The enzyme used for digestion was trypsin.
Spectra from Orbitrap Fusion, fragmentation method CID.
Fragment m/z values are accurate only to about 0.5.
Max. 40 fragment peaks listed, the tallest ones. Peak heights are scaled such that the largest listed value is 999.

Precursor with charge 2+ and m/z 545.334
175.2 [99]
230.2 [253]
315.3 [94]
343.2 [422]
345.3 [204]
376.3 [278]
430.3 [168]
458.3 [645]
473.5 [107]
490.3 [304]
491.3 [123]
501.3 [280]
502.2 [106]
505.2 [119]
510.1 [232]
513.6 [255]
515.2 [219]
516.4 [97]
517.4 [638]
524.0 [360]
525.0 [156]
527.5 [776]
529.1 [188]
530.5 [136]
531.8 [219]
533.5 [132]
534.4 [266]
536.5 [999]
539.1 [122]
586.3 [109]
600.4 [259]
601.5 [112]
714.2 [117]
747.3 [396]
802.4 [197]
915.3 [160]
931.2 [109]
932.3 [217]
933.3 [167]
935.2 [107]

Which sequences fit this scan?
(tmt)-LFPASGLR
P(correct): 98%
Alternative assignments: nothing close

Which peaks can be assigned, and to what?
{"a1": 315.3, "b1": 343.2, "y3": 345.3, "b2": 490.3, "b2+i": 491.3, "parent-H2O²⁺": 536.5, "y6": 600.4, "y6+i": 601.5, "y7": 747.3, "b6": 802.4}

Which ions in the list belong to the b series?
b1, b2 and b6.